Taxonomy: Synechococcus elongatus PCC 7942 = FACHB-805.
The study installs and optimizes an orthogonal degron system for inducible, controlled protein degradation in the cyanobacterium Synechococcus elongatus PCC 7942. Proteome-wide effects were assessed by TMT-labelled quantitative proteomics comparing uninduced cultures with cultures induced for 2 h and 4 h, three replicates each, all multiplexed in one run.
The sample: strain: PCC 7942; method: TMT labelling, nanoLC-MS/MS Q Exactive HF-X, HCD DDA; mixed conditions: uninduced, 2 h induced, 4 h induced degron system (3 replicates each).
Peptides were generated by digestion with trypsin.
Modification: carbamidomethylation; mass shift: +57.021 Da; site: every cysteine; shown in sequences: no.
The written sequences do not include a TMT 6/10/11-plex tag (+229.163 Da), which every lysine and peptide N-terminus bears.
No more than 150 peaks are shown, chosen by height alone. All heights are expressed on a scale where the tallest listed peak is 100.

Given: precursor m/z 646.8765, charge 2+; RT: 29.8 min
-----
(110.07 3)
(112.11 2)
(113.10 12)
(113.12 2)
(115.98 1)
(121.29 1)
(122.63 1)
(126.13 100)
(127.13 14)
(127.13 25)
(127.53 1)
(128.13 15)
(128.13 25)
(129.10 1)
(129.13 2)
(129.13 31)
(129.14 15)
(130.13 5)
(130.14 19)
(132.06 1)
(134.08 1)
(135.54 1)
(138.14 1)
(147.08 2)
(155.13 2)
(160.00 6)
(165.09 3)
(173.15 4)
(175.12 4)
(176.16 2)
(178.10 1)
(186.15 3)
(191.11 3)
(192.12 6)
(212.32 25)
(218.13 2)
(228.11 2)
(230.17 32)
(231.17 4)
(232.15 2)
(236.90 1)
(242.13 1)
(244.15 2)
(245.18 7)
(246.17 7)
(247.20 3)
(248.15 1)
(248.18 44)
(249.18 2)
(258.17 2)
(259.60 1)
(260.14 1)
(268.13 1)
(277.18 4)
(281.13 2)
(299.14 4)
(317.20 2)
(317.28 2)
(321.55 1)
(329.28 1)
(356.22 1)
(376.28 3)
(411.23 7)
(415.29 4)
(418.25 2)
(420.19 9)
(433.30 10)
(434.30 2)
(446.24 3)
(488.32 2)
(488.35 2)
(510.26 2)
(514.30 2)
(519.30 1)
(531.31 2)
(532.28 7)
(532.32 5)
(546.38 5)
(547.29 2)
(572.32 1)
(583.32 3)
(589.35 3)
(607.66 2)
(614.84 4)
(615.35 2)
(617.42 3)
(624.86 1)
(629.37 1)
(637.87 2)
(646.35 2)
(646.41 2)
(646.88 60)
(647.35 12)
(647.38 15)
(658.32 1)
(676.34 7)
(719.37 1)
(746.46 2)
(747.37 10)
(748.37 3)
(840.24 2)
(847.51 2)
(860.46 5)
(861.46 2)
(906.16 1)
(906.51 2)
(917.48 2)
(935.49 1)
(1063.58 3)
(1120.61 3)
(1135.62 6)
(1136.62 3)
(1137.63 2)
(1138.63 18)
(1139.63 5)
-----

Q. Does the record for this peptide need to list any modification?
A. The answer is no.

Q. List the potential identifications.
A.
#1 SETEAIGK (prob. 99%)

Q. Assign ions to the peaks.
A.
tag reporter 126.13
tag reporter 127.13
tag reporter 127.13
tag reporter 128.13
tag reporter 128.13
tag reporter 129.13
tag reporter 129.13
tag reporter 129.14
tag reporter 130.13
tag reporter 130.14
intact tag 230.17
intact tag 13C 231.17
b1+ 317.20
y1+ 376.28
y2-H2O+ 415.29
a2+ 418.25
y2+ 433.30
y2+ 13C 434.30
b2+ 446.24
a3+ 519.30
y3+ 546.38
b3+ 547.29
y4+ 617.42
precursor-H2O++ 637.87
precursor++ 646.88
precursor++ 13C 647.38
b4-H2O+ 658.32
b4+ 676.34
a5+ 719.37
y5+ 746.46
b5+ 747.37
b5+ 13C 748.37
y6+ 847.51
b6+ 860.46
b6+ 13C 861.46
b7+ 917.48

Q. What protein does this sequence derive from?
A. 4-hydroxy-3-methylbut-2-enyl diphosphate reductase (ispH, Q31S64), residues 255 to 262.

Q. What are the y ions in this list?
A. y1, y2, y3, y4, y5 and y6.